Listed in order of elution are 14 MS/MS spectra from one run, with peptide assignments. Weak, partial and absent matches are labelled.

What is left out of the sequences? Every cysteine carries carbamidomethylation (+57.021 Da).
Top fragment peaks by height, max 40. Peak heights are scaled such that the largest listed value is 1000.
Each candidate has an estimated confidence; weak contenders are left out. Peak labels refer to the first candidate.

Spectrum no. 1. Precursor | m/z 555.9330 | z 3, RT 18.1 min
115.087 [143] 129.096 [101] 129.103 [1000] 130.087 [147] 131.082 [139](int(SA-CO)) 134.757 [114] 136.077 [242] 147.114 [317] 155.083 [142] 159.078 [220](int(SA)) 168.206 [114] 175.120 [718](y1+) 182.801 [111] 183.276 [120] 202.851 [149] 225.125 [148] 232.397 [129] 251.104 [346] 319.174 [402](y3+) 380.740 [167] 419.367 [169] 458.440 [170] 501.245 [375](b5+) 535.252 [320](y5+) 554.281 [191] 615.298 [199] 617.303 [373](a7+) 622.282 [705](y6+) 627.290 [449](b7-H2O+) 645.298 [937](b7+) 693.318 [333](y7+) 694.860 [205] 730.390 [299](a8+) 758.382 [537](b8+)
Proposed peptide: GRTADGSLQSASSEGSR
ID confidence: near certain, 99%
Alternative assignments: none close

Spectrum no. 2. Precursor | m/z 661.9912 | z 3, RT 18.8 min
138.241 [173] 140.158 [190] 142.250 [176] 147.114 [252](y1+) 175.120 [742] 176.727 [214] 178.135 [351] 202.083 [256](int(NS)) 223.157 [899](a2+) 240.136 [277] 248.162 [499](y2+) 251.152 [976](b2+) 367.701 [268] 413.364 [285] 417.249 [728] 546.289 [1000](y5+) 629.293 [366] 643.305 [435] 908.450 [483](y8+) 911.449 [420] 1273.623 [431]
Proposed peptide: HLDTKENTHFSQPNSTK
ID confidence: very likely, 90%
Alternative assignments: none close

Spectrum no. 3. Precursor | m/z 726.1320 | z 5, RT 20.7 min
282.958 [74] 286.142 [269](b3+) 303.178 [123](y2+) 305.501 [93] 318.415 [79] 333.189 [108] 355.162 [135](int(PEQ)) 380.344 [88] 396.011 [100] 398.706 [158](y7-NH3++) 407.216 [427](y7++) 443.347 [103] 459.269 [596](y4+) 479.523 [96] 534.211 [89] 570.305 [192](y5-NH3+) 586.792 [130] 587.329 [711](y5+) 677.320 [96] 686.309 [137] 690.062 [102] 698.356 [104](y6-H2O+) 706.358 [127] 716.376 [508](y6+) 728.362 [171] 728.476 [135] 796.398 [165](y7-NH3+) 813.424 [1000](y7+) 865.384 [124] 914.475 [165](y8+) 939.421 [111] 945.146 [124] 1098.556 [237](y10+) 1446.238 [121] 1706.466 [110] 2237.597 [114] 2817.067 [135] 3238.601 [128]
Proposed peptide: SPTPQNQDGDTMVEKGSDHSSDKSPSTPEQGVQR
ID confidence: toss-up, 60%
Alternative assignments: none close

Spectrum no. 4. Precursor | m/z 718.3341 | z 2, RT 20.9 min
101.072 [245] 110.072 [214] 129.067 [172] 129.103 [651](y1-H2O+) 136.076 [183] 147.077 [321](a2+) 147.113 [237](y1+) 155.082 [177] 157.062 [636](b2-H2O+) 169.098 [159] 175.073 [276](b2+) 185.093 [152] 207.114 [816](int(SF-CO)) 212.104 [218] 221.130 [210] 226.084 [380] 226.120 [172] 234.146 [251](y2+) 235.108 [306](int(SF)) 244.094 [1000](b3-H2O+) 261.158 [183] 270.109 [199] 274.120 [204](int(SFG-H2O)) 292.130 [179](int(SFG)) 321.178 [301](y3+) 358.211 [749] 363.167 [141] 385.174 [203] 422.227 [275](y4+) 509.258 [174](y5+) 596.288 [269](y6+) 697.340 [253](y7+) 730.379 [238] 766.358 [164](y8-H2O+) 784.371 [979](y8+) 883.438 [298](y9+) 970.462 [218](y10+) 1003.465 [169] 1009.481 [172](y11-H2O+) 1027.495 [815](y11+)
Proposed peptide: SSSFGSVSTSSTSSK
ID confidence: near certain, 99%
Alternative assignments: none close

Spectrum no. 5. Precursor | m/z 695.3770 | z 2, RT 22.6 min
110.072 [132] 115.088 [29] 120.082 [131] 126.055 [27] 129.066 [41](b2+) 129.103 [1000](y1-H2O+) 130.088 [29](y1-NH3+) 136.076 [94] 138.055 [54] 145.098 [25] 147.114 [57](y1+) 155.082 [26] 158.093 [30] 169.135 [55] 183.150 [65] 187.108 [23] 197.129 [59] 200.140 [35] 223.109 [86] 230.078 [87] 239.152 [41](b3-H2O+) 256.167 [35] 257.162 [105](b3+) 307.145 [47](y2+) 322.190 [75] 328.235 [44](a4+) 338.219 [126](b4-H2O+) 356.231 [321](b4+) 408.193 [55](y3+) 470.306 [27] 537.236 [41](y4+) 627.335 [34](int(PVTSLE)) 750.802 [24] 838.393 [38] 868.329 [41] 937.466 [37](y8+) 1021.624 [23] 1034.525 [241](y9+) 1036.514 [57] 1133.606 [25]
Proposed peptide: GAKVPVTSLETCK
ID confidence: near certain, 99%
Alternative assignments: none close

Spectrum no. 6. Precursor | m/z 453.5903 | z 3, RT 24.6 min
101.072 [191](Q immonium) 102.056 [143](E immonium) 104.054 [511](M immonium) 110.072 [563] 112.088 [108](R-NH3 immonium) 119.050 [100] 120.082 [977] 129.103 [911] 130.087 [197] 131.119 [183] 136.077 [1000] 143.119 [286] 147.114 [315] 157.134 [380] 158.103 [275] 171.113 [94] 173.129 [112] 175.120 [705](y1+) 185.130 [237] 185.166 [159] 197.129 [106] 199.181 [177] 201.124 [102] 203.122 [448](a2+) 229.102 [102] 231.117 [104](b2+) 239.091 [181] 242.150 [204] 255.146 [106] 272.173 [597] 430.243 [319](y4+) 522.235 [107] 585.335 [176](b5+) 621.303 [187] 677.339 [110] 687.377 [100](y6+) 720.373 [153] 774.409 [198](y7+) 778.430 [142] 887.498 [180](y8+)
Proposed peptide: MVLQLSKEPSAR
ID confidence: near certain, 99%
Alternative assignments: none close

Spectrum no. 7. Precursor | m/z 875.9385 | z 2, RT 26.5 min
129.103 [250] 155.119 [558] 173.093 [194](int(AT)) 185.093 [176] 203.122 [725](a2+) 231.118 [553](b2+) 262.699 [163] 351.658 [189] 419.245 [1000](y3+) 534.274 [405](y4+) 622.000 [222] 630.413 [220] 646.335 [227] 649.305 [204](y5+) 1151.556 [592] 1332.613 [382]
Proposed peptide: VMATTGGTNLRDDIMR
ID confidence: very likely, 90%
Alternative assignments: none close

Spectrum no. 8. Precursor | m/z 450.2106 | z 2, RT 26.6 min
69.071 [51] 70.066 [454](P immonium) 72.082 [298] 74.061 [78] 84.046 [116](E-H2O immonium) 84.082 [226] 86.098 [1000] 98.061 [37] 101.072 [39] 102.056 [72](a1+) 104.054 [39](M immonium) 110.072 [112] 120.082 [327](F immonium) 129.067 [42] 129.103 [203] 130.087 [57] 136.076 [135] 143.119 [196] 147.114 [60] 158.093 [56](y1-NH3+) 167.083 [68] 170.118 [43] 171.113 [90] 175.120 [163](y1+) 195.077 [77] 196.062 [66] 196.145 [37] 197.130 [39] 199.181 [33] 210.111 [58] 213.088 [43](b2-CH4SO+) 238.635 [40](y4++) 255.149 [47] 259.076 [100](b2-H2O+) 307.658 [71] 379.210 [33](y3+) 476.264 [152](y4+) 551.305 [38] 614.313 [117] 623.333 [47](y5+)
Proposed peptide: EM[Oxidation]FPGFR
ID confidence: near certain, 99%
Alternative assignments: none close

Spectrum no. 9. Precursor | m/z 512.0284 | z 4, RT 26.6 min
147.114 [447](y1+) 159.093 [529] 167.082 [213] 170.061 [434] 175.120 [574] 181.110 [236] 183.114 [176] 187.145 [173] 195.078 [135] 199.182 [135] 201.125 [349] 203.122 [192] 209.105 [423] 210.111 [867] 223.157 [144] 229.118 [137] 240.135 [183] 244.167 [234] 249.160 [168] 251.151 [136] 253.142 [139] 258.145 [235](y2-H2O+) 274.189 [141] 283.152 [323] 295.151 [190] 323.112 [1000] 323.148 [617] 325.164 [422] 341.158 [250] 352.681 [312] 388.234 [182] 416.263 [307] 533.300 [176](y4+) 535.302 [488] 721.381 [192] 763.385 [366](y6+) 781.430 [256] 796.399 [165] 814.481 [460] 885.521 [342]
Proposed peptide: QENTIKQVEVLTEKEEK
ID confidence: toss-up, 60%
Alternative assignments: none close

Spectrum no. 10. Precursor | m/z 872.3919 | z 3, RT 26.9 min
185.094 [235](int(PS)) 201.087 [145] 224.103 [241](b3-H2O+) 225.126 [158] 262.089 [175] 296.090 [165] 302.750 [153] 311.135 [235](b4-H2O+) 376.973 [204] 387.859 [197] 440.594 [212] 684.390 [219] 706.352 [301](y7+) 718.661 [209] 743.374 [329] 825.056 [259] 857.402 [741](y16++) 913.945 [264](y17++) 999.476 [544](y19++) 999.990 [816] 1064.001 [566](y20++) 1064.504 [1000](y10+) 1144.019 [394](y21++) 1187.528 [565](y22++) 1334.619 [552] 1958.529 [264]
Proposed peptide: SGPSCEGNLGGDRYTPNFNVSSSGR
ID confidence: very likely, 90%
Alternative assignments: none close

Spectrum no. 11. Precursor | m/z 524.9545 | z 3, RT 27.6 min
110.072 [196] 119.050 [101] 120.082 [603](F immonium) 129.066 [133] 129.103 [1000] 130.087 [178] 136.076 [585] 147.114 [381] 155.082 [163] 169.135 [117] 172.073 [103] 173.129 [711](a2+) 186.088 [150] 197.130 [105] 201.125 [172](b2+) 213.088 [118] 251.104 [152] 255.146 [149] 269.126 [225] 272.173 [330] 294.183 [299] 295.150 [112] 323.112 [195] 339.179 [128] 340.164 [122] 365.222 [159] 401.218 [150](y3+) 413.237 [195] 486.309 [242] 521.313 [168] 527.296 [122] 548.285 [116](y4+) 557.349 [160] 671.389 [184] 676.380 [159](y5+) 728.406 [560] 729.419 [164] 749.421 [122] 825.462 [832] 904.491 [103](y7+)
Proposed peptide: SLGQSPVEVKFPER
ID confidence: very likely, 85%
Alternative assignments: none close

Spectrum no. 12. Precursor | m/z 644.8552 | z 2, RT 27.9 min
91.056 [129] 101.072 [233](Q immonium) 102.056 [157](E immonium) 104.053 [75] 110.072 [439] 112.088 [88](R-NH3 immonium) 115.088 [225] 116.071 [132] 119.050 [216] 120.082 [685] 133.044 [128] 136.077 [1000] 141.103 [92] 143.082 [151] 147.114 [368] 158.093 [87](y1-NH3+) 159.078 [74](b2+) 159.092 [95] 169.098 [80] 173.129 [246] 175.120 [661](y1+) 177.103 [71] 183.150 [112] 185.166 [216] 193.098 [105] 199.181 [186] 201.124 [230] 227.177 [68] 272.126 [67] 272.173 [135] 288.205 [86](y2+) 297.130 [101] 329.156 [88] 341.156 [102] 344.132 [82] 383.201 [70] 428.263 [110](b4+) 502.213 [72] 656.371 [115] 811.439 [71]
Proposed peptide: TGLRETGQTGLR
ID confidence: very likely, 90%
Alternative assignments: none close

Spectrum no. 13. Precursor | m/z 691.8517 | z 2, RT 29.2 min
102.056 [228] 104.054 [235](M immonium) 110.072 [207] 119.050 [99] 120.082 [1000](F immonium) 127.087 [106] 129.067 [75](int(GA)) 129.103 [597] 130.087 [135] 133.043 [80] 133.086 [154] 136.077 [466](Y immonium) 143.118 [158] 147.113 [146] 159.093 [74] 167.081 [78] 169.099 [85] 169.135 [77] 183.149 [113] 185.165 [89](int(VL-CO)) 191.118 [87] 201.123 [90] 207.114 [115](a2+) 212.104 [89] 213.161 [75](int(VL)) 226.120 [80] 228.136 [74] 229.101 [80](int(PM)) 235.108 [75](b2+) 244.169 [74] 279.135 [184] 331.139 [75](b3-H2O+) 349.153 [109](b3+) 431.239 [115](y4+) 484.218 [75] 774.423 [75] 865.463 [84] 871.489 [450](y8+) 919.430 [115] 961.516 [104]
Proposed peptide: FSNYPMVLGAQR
ID confidence: very likely, 90%
Alternative assignments: none close

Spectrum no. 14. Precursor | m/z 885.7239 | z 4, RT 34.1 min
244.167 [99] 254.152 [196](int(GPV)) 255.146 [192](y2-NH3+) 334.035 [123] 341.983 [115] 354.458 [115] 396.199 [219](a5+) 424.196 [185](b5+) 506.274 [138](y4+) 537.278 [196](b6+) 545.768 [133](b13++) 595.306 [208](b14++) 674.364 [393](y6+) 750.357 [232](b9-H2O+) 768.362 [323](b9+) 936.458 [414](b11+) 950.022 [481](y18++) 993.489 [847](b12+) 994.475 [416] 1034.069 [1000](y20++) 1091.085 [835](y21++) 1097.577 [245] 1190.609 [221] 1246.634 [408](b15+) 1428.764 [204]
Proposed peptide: SAAGHLGSSPAGPVGINPAPFARPTGTLGLNPASFPR
ID confidence: very likely, 90%
Alternative assignments: none close

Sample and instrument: Organism of origin: Mus musculus. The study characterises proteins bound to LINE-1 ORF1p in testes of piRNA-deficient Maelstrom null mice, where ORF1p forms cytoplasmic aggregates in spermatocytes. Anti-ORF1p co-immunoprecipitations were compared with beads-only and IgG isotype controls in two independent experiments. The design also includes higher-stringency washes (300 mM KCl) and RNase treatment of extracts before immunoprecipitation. Peptides were produced with trypsin as the protease. Instrument used: Q Exactive. Fragmentation used: HCD.